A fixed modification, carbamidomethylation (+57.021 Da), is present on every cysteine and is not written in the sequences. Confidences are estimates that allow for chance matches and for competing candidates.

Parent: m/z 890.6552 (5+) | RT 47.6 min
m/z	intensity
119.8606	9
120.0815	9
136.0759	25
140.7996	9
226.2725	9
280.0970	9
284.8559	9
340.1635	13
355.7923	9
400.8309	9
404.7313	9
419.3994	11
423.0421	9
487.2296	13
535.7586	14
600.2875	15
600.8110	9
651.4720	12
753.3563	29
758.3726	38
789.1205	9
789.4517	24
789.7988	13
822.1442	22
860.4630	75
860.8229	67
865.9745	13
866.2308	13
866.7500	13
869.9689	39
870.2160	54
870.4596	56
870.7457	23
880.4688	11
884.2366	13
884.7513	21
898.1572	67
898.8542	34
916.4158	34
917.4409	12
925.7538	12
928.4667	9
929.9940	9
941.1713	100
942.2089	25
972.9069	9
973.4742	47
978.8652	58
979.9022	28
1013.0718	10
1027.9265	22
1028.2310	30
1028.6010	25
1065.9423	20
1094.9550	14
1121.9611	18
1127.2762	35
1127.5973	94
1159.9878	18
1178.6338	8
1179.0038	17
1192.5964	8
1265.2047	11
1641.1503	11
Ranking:
#1 PQNLNDAYGPPSNFLEIDVSNPQTVGVGRGRFTTYEIRVK, probability 60%
Measured neutral mass: 4448.240 Da
Fragment ions:
imm. F 120.08
imm. Y 136.08
b3 340.16
b7 753.36
y6-H2O 789.45
y23 3+ 860.46
y24 3+ 898.16
b8 916.42
y25 3+ 941.17
y26 3+ 978.87
y30 3+ 1127.28
y32 3+ 1178.63

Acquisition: The sample analysed here came from Homo sapiens. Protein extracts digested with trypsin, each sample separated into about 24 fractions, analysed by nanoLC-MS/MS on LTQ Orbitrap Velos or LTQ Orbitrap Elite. The peptides come from proteins digested with trypsin. Fragmentation used: HCD.